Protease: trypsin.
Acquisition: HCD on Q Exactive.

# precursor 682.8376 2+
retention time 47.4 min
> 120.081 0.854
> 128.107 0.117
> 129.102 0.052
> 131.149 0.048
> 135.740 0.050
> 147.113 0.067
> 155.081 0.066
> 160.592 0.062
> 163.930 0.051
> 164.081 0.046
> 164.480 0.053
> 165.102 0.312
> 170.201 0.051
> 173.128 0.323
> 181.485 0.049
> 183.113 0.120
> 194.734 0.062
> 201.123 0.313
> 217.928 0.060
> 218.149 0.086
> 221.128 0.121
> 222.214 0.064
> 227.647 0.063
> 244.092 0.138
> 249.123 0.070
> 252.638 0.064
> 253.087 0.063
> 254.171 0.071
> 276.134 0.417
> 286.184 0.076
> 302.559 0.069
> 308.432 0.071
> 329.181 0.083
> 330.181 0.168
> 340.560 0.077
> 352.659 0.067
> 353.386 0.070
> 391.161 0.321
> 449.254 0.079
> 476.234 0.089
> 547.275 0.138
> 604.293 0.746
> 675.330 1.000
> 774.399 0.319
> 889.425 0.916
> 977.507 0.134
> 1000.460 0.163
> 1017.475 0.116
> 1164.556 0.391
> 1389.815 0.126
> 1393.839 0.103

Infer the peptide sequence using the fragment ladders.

For precursor m/z 682.8376 and charge 2+: neutral mass 1363.661 Da.

y series | from C-terminus | start H2O + H+ (19.018):
y1 147.113: +128.095 = K
y2 218.149: +71.036 = A
y4 476.234: +258.085 = tentatively E + E
y5 547.275: +71.041 = A
y6 604.293: +57.018 = G
y7 675.330: +71.037 = A
y8 774.399: +99.069 = V
y10 1017.475: +243.076 = a gap consistent with D + Q, or E + N
y11 1164.556: +147.081 = F
Mass difference, last y ion to MH+: 200.11 = a gap consistent with L/I + S, or T + V

The steps fix [200.11]F[243.076]VAGA[258.085]AK, where a mass stands for residues that they leave open.

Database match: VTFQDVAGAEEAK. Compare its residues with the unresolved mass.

200.11: VT, 200.116 by calculation
243.076: QD, 243.086 by calculation
258.085: EE, 258.085 by calculation
Its calculated mass is 1363.662 Da, and the precursor gives 1363.661.

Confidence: firm
Assignments: 147.113 y1, 218.149 y2, 476.234 y4, 547.275 y5, 604.293 y6, 675.330 y7, 774.399 y8, 1017.475 y10, 1164.556 y11, 201.123 b2, 129.102 y1-H2O, 329.181 y3-H2O, 183.113 b2-H2O, 330.181 b3-H2O, 173.128 a2, 221.128 internal TF-CO, 244.092 internal QD, 249.123 internal TF, 276.134 internal FQ, 391.161 internal FQD, 120.081 F immonium